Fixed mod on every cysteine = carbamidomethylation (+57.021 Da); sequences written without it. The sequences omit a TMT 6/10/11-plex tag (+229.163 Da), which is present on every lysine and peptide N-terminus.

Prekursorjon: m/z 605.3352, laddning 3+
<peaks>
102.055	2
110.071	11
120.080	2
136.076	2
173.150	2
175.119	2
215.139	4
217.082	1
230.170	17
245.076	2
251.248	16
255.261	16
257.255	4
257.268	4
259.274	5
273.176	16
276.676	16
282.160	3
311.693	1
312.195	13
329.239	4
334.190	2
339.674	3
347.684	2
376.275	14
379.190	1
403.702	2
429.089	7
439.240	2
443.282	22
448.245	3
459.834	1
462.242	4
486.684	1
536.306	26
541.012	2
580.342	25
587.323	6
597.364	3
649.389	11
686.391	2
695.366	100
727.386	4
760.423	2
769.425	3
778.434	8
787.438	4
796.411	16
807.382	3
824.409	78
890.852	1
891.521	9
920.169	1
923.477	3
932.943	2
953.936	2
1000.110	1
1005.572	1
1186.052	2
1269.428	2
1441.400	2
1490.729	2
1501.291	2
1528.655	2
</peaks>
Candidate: VNHDEVLEICK (confidence 99%)
Elemental formula: C73[13C]8H134N18[15N]2O24S; Theoretical neutral mass: 1812.9810 Da; Precursor error: +1.5 ppm; Matched intensity: 69%; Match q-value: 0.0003; Species: Cyprinodon variegatus; Precursor neutral mass: 1812.984 Da; Order taken from the database: none
Fragment matches:
102.055  imm. E
110.071  imm. H
217.082  internal-DE-CO
230.170  intact tag
245.076  internal-DE
282.160  b3-NH3++
329.239  b1+
339.674  b4-NH3++
376.275  y1+
403.702  b5-H2O++
443.282  b2+
462.242  b6++
536.306  y2+
580.342  b3+
649.389  y3+
695.366  b4+
760.423  y4-H2O+
778.434  y4+
796.411  a5+
807.382  b5-NH3+
824.409  b5+
891.521  y5+
923.477  b6+

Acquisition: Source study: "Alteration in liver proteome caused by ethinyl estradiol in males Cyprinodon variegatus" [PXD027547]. Species: Cyprinodon variegatus. Sample conditions: run type: fraction series; material: liver; sex: male; TMT mix: 5 ethinyl estradiol 100 ng/L pools and 5 solvent control (DMSO) pools; time: 7 days exposure. Proteins were digested with trypsin. What were the spectra measured on? LTQ Orbitrap Elite.